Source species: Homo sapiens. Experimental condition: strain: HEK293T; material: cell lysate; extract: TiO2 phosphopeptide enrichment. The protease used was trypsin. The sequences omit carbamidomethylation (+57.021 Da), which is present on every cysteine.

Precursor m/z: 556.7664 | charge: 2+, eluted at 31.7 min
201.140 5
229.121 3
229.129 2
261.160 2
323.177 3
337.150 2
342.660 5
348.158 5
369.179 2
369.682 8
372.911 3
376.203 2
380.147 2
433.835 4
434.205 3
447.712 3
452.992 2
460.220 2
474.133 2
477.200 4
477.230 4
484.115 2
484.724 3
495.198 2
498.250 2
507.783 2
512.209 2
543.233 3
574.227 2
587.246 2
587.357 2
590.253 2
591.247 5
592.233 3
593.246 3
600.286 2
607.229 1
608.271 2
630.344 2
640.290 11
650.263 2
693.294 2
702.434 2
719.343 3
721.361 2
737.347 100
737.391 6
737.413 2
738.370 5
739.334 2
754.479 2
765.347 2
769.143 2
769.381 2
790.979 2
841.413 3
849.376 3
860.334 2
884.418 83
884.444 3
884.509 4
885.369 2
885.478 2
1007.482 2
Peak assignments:
mz,ion
737.347,y6
884.418,y7
640.290,y5
348.158,internal PYS
591.247,internal PYSEN
477.200,internal PYSE
477.230,y4
719.343,y6-H2O
229.121,b2
434.205,y7-NH3++
380.147,internal YSE
369.179,y6++
261.160,y2
Best match: DIFPYSENK (high)
Modified residues: none
Elemental formula: C51H73N11O17
Calculated mass: 1111.5186 Da
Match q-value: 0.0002
From protein: PC4 and SFRS1-interacting protein (PSIP1, O75475)
Protein's organism: Homo sapiens
Measured neutral mass: 1111.518 Da
Stretches of unproven order: D1-I2, S6-E7, N8-K9